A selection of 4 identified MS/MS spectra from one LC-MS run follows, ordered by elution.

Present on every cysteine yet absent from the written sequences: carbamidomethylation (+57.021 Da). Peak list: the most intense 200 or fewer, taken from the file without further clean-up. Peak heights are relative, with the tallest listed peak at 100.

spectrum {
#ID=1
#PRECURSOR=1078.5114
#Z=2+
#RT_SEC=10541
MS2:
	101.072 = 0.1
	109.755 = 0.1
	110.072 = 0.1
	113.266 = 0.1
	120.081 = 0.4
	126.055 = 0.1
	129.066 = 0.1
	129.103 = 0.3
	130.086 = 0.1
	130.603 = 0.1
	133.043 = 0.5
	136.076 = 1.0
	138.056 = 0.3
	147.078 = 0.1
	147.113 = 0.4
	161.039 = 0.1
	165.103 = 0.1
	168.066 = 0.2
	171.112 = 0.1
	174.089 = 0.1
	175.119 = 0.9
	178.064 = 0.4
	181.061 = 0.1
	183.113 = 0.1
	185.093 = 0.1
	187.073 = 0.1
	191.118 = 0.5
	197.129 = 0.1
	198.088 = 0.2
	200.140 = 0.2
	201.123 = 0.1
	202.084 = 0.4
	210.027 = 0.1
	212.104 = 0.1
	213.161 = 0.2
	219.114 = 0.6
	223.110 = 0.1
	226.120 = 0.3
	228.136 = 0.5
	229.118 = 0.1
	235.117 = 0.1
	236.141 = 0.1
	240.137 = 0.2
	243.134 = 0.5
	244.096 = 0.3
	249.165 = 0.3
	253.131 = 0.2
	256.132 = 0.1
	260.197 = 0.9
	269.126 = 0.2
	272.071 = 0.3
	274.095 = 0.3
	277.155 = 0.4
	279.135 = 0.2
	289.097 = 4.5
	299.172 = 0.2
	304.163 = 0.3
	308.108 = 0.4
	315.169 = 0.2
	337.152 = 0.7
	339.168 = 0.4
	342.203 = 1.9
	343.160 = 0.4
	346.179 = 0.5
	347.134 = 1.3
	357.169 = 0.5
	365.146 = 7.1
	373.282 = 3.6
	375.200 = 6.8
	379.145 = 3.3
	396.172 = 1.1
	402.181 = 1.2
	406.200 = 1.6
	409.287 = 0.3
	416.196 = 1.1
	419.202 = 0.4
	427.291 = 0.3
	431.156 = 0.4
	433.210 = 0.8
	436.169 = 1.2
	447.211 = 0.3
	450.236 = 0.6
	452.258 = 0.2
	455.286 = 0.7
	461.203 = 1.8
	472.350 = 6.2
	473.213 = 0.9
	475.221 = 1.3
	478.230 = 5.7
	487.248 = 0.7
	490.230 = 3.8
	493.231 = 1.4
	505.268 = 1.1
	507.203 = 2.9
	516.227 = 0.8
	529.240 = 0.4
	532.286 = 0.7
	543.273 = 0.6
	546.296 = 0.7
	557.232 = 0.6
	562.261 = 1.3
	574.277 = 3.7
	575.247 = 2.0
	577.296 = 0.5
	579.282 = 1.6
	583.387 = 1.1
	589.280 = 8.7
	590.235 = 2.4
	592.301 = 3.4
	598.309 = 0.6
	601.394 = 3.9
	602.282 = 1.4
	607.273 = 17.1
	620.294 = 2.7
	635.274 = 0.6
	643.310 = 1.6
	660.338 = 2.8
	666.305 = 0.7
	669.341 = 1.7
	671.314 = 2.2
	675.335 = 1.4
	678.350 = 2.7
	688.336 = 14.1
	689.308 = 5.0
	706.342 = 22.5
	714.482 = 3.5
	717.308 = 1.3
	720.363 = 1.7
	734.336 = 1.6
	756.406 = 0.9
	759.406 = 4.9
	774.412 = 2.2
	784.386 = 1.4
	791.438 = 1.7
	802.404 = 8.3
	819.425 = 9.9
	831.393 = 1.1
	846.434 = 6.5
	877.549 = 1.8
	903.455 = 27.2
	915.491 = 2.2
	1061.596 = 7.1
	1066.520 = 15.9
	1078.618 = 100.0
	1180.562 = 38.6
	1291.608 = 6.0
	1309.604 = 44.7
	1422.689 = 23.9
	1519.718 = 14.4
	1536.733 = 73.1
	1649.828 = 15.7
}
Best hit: AFCQINLENYGSAVVDAER
Certainty: 0.98
Modifications: only the fixed ones | Monoisotopic mass: 2155.0004 Da | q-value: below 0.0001 | Protein's organism: Toxoplasma gondii | Stretches of unproven order: A1-F2, A13-V15
Marked peaks:
immonium Q 101.072
immonium F 120.081
immonium C(cam) 133.043
immonium Y 136.076
internal-AV 171.112
y(1) 175.119
internal-DA 187.073
a(2) 191.118
internal-IN-28 200.140
b(2) 219.114
internal-IN 228.136
internal-LE 243.134
internal-EN 244.096
internal-CQ 289.097
y(2) 304.163
internal-FC 308.108
internal-GSAV 315.169
y(3) 375.200
b(3) 379.145
internal-CQI 402.181
internal-FCQ 436.169
y(4) 490.230
b(4) 507.203
internal-CQIN 516.227
b(5)-18 602.282
b(5) 620.294
b(6)-17 717.308
b(6) 734.336
y(7) 759.406
y(8) 846.434
y(9) 903.455
y(10) 1066.520
y(11) 1180.562
y(12) 1309.604
y(13) 1422.689
y(14)-17 1519.718
y(14) 1536.733
y(15) 1649.828

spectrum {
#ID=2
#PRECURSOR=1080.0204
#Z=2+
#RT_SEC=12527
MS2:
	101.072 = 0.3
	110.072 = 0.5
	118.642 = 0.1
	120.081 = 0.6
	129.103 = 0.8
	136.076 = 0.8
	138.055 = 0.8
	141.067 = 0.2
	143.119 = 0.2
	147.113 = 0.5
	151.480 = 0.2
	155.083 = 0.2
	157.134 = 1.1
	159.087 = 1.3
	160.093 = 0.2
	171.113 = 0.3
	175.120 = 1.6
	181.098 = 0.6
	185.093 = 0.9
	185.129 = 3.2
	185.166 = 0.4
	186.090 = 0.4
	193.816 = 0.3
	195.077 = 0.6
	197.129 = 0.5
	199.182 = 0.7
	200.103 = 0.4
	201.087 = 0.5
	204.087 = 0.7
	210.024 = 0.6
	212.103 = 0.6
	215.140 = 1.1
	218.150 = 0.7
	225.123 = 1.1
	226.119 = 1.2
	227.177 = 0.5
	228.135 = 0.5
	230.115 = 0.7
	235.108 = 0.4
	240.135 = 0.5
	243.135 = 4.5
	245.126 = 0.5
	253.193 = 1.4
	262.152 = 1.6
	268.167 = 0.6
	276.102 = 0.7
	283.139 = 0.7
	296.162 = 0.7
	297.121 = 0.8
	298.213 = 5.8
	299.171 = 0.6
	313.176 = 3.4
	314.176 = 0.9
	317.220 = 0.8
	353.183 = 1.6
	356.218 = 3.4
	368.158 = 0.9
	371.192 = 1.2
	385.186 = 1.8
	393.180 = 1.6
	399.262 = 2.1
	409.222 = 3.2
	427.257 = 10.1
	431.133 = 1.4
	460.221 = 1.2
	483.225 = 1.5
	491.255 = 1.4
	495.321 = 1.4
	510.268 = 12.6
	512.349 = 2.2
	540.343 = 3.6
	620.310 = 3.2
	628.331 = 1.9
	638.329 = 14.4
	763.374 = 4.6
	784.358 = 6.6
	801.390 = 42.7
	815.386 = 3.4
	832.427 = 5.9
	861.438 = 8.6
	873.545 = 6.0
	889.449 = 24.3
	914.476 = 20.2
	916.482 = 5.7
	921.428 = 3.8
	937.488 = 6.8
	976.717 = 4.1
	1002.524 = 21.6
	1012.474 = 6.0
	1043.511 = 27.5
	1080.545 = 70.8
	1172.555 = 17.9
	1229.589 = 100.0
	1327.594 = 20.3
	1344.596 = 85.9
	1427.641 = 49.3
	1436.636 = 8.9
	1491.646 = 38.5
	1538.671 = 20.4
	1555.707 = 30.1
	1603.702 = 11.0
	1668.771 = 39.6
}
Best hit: ALLELQM[+15.9949]DGEEIYQTFSR
Certainty: 0.99
Modifications: oxidation on M7 | Monoisotopic mass: 2158.0252 Da | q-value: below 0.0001 | Protein's organism: Toxoplasma gondii | Stretches of unproven order: A1-L2
Marked peaks:
immonium Q 101.072
immonium F 120.081
immonium Y 136.076
a(2) 157.134
y(1) 175.120
b(2) 185.129
internal-LL-28 199.182
internal-QT-18 212.103
internal-LE-28 215.140
internal-LE-18 225.123
internal-LL 227.177
internal-QT 230.115
internal-FS 235.108
internal-LE 243.135
y(2)-17 245.126
y(2) 262.152
internal-QM[+15.9949] 276.102
b(3) 298.213
internal-ELQ-18 353.183
internal-LLE 356.218
internal-ELQ 371.192
internal-YQT 393.180
a(4) 399.262
y(3) 409.222
b(4) 427.257
y(4) 510.268
a(5) 512.349
b(5) 540.343
y(5)-18 620.310
y(5) 638.329
y(6)-17 784.358
y(6) 801.390
y(7) 914.476
y(8) 1043.511
y(9) 1172.555
y(10) 1229.589
y(11)-17 1327.594
y(11) 1344.596
y(12)-64 1427.641
y(12) 1491.646
y(13)-64 1555.707

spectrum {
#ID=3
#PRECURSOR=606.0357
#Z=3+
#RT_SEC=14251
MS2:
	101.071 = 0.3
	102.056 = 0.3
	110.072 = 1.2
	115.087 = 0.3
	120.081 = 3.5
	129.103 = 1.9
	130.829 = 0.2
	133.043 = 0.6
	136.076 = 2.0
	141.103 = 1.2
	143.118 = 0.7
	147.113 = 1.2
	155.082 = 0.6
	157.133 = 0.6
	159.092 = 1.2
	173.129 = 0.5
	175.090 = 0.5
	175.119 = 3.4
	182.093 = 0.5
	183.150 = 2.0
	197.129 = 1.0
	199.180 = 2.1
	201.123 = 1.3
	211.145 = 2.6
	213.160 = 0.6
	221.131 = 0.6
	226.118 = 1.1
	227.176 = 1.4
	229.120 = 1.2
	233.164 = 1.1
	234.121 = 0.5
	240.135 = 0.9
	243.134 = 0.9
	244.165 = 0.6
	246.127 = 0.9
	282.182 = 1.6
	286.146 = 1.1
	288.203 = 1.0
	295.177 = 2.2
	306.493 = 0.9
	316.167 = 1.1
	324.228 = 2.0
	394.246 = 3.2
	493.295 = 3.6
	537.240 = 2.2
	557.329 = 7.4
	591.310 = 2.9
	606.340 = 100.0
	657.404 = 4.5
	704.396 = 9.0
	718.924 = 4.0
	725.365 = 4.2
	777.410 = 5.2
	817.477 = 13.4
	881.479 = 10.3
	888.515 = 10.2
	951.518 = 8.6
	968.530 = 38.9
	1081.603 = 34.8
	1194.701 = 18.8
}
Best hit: QALVPLLLSTNQHLLR
Certainty: 0.90
Modifications: none | Monoisotopic mass: 1815.0731 Da | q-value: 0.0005 | Protein's organism: Toxoplasma gondii | Stretches of unproven order: Q1-L6, S9-L14
Marked peaks:
a(1) 101.071
immonium H 110.072
internal-LS-28 173.129
y(1) 175.119
b(2)-18 182.093
internal-PL-28 183.150
internal-VP 197.129
internal-LS 201.123
internal-PL 211.145
internal-LV 213.160
y(2) 288.203
b(3)-18 295.177
b(4)-18 394.246
y(8)-17 951.518
y(8) 968.530
y(9) 1081.603
y(10) 1194.701
Probably mixed in: LLPALFPALEK, 2+, precursor 606.38. Ions: y(1) 147.113, b(2) 227.176, b(3) 324.228, y(5) 557.329, y(6) 704.396, y(7) 817.477, y(8) 888.515

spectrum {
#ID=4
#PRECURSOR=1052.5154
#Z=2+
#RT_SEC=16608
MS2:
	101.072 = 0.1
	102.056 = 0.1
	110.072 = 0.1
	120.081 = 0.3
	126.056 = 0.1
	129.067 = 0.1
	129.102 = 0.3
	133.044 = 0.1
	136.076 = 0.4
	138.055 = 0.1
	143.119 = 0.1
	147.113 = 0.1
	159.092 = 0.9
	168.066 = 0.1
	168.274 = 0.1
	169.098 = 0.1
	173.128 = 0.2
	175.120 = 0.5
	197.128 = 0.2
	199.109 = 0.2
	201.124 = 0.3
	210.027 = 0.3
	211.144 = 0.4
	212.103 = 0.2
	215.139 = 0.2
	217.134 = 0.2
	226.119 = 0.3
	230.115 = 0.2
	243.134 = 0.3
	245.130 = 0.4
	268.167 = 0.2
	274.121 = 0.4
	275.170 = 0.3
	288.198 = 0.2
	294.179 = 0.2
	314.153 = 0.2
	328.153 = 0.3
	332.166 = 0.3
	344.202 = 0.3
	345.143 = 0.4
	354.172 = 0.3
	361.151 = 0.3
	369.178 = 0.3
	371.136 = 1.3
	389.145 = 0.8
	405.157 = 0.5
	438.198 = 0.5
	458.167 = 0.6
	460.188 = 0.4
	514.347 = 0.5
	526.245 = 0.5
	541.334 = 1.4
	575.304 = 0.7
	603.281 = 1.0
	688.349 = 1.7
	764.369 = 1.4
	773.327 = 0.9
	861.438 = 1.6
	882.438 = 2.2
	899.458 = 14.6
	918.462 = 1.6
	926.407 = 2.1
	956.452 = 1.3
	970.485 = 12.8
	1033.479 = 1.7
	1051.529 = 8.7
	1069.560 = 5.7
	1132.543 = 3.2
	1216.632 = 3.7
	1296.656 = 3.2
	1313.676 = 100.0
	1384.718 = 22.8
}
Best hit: DSWMSLAPFVAPNNAAAWR
Certainty: 0.90
Modifications: none | Monoisotopic mass: 2102.9996 Da | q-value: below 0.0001 | Stretches of unproven order: D1-W3, M4-L6, P12-N13, N14-W18
Marked peaks:
immonium F 120.081
immonium W 159.092
internal-AP 169.098
internal-SL-28 173.128
y(1) 175.120
internal-SL 201.124
internal-PN 212.103
internal-PF-28 217.134
internal-PF 245.130
internal-VAP 268.167
internal-SW 274.121
internal-MSL-18 314.153
internal-MSL 332.166
a(3) 361.151
b(3)-18 371.136
b(3) 389.145
internal-SWM 405.157
y(6) 688.349
b(7)-18 773.327
y(8)-17 882.438
y(8) 899.458
y(9) 970.485
y(10) 1069.560
y(11) 1216.632
y(12)-17 1296.656
y(12) 1313.676
y(13) 1384.718

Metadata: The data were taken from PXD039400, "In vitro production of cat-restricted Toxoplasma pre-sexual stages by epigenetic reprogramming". Species in the dataset: Homo sapiens and Toxoplasma gondii RH. Cleaved with trypsin. MS instrument: Q Exactive HF.